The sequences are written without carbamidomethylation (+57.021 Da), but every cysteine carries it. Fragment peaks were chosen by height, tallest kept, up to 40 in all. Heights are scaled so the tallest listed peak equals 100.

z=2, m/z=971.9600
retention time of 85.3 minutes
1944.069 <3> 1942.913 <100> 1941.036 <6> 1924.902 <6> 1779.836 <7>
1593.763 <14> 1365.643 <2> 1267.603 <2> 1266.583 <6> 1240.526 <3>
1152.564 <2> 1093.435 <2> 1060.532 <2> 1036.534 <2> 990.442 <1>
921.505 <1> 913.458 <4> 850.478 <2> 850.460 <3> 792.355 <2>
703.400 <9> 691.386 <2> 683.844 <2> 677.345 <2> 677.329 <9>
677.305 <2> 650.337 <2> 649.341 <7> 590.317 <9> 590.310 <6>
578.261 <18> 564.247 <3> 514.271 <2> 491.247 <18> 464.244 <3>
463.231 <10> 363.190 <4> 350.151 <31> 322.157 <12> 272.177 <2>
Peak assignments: 363.19 = y3+, 491.25 = y4+, 590.32 = y5+, 703.40 = y6+, 850.46 = y7+, 921.51 = y8+, 1036.53 = y9+, 1266.58 = y11+, 1365.64 = y12+, 1593.76 = y14+, 1779.84 = y15+, 350.15 = b2+, 463.23 = b3+, 578.26 = b4+, 677.33 = b5+, 792.36 = b6+, 1093.44 = b9+, 1240.53 = b10+, 322.16 = a2+, 1942.91 = parent+
Top candidate: YWLDVDDDAFLVQSEK
Match probability: 0.99
Monoisotopic mass: 1941.8996 Da
Mass error: +3.0 ppm
Observed mass: 1941.905 Da

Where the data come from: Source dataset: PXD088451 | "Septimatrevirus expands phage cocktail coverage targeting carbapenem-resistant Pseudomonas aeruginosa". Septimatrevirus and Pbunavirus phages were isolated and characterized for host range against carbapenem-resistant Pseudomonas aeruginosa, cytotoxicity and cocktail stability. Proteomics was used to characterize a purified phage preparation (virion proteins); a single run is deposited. Digested with trypsin. The instrument was timsTOF HT.